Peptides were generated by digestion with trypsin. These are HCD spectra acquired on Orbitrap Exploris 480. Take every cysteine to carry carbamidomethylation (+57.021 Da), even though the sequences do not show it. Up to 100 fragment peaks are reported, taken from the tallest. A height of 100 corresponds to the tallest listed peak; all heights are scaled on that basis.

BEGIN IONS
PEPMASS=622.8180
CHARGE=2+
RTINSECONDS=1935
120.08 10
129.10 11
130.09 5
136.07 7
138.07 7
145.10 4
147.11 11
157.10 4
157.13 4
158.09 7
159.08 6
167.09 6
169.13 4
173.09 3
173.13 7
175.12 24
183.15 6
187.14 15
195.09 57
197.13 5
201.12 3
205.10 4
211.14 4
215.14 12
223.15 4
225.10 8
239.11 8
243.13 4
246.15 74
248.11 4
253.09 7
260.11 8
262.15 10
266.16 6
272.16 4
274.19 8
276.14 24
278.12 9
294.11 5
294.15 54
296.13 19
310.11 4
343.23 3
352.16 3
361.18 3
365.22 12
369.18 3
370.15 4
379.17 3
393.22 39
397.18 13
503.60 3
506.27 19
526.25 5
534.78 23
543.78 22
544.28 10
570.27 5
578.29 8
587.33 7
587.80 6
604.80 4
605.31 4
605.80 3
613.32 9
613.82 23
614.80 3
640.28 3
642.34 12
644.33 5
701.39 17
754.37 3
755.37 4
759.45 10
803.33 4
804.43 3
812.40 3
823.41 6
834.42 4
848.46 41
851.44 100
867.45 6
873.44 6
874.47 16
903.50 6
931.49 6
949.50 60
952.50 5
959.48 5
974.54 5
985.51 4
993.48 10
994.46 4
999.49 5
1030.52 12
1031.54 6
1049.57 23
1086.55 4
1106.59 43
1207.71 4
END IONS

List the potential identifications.
ASHTFNLLDAR
Match probability: 0.90

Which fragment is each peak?
175.12 y(1), 246.15 y(2), 361.18 y(3), 701.39 y(6), 848.46 y(7), 949.50 y(8), 1086.55 y(9), 543.78 y(9)++, 159.08 b(2), 296.13 b(3), 397.18 b(4), 999.49 b(9), 158.09 y(1)-NH3, 931.49 y(8)-H2O, 534.78 y(9)-H2O++, 578.29 y(10)-H2O++, 278.12 b(3)-H2O, 379.17 b(4)-H2O, 640.28 b(6)-H2O, 369.18 a(4), 613.82 precursor-H2O++, 120.08 imm. F

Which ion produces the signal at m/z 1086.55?
m/z 1086.55 is identified as y(9), representing the last 9 residues (HTFNLLDAR), charge 1+.

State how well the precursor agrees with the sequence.
The theoretical value, m/z 622.8227, yields a relative error of -7.6 ppm.